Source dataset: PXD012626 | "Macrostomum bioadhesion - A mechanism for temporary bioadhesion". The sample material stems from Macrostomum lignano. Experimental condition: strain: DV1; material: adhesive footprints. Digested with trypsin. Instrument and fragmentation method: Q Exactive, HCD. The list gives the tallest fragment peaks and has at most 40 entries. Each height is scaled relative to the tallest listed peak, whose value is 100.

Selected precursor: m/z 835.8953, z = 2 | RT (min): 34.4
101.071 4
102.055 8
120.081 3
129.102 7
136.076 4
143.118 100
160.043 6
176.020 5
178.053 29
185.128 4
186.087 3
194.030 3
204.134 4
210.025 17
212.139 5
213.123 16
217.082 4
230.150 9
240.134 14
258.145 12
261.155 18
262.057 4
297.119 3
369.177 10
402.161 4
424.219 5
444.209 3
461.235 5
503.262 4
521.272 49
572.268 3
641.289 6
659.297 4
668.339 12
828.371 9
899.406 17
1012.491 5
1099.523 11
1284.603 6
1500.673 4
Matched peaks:
m/z 101.071: immonium Q
m/z 102.055: immonium E
m/z 120.081: immonium F
m/z 129.102: y1-H2O
m/z 136.076: immonium Y
m/z 143.118: a1
m/z 185.128: IA internal
m/z 186.087: GQ internal
m/z 204.134: y2
m/z 217.082: SE internal
m/z 230.150: a2
m/z 240.134: b2-H2O
m/z 258.145: b2
m/z 261.155: y3
m/z 369.177: b3-H2O
m/z 402.161: SEGQ internal
m/z 424.219: y4
m/z 444.209: b4
m/z 521.272: y5
m/z 572.268: b5
m/z 641.289: b6-H2O
m/z 659.297: b6
m/z 668.339: y6
m/z 828.371: y7
m/z 899.406: y8
m/z 1012.491: y9
m/z 1099.523: y10
m/z 1284.603: y12
m/z 1500.673: y14
First choice: [+57.0215]-LSEGQSIAC[+57.0215]FPYGGK [highly likely, 85%]
Mass error: -0.6 ppm; Matched intensity: 78%; Order not fixed by the main ion series: G14-K15